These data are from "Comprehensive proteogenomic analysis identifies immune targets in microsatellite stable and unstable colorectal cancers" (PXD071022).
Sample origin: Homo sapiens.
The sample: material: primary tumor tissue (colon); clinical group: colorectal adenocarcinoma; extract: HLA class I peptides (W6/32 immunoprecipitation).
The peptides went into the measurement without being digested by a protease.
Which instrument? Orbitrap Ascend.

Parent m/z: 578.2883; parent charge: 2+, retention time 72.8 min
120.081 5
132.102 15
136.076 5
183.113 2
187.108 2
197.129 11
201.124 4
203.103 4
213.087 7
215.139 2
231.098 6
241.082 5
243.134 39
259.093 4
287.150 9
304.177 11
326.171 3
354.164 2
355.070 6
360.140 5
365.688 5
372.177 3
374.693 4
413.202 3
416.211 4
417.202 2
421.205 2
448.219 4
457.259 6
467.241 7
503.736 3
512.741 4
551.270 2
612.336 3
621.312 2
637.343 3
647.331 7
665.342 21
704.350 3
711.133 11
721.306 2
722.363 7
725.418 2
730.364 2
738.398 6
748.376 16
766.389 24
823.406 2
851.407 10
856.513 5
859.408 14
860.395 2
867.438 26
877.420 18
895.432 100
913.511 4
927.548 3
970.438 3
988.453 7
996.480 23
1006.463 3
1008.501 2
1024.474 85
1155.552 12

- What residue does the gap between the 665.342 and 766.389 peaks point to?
  A gap of 101.047 fits threonine (T), residue mass 101.048.

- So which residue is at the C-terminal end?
  Leucine or isoleucine [L/I].

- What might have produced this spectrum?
  FRYPTTEEL
Conf.: 0.99

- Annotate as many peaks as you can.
  m/z 895.432: b(7)
m/z 1024.474: b(8)
m/z 243.134: y(2)-H2O
m/z 867.438: a(7)
m/z 766.389: b(6)
m/z 996.480: a(8)
m/z 665.342: b(5)
m/z 877.420: b(7)-H2O
m/z 748.376: b(6)-H2O
m/z 132.102: y(1)
m/z 304.177: b(2)
m/z 287.150: b(2)-NH3
m/z 647.331: b(5)-H2O
m/z 467.241: b(3)
m/z 213.087: internal TE-H2O
m/z 231.098: internal TE
m/z 738.398: a(6)
m/z 120.081: F immonium
m/z 241.082: internal EE-H2O
m/z 360.140: internal TEE
m/z 136.076: Y immonium
m/z 374.693: b(6)-H2O²⁺
m/z 259.093: internal EE
m/z 512.741: b(8)²⁺
m/z 448.219: b(7)²⁺
m/z 203.103: internal TT
m/z 637.343: a(5)
m/z 372.177: y(3)-H2O
m/z 1006.463: b(8)-H2O
m/z 503.736: b(8)-H2O²⁺
m/z 1008.501: y(8)

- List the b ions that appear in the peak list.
  b2, b3, b5, b6, b7 and b8.

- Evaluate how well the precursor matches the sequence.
  The error is +1.1 ppm relative to the theoretical m/z of 578.2877.